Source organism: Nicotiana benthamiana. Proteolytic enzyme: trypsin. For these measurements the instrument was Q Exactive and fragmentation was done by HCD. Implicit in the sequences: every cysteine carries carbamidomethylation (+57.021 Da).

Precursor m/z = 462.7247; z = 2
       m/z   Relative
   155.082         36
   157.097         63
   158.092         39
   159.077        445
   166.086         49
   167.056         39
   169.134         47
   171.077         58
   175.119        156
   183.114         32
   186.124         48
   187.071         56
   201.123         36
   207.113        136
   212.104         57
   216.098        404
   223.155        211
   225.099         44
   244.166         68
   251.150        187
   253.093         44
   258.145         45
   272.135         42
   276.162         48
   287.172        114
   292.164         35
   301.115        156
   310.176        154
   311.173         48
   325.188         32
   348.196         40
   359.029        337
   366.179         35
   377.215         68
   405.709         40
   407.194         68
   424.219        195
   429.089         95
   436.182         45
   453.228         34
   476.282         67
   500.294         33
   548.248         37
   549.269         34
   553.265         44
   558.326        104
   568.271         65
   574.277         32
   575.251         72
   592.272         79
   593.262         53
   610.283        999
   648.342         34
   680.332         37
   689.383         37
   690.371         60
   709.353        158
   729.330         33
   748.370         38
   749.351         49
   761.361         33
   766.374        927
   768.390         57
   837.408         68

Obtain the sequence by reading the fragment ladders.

Charge 2+ and m/z 462.7247 put the neutral mass of the precursor at 923.435 Da.

The y-ion series, read from the C-terminus, with a start of 19.018 (water plus a proton):
y2 310.176: +291.158 = a gap consistent with K + Y
y3 424.219: +114.043 = N
y4 553.265: +129.046 = E
y5 610.283: +57.018 = G
y6 709.353: +99.070 = V
y7 766.374: +57.021 = G
y8 837.408: +71.034 = A
Last y ion to MH+: 87.03 = S

The b series is read from the N-terminus and starts from a proton (1.007):
b2 159.077: +158.070 = a gap consistent with A + S, or G + T
b3 216.098: +57.021 = G

What the steps support is SAGVGEN[291.158]; they leave the rest open.

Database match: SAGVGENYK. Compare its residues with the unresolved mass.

- YK: calculated 291.158, observed 291.158
Its calculated mass is 923.435 Da, and the precursor gives 923.435.

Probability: 0.99
Peak assignments: 157.097 is internal GV, 159.077 is b2, 187.071 is internal GE, 216.098 is b3, 292.164 is y2-H2O, 301.115 is internal GEN, 310.176 is y2, 407.194 is y3-NH3, 424.219 is y3, 553.265 is y4, 592.272 is y5-H2O, 593.262 is y5-NH3, 610.283 is y5, 709.353 is y6, 749.351 is y7-NH3, 766.374 is y7, 837.408 is y8